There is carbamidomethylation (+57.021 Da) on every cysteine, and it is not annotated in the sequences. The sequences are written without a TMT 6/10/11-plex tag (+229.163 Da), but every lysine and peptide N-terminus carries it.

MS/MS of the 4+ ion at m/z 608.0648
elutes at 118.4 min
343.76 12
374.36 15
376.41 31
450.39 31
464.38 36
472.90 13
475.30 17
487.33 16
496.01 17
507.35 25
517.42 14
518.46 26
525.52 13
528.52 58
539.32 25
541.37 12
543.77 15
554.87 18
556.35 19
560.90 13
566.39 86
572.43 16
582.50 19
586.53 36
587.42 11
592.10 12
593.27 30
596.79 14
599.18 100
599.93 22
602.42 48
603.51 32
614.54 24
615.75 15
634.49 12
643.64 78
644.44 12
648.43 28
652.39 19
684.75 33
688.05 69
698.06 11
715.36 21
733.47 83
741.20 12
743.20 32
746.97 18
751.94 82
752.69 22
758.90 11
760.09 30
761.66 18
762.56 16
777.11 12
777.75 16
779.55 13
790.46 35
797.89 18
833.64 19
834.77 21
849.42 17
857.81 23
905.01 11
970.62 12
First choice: none found

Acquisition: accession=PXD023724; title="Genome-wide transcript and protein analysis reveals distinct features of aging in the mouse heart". Sample organism: Mus musculus. Experimental condition: strain: Diversity Outbred; material: heart; mixed in run: 10 mice of ages 6, 12 and 18 months, both sexes. The digesting enzyme was trypsin. These are CID spectra acquired on Orbitrap Fusion. Expect fragment mass errors of up to 0.5 m/z.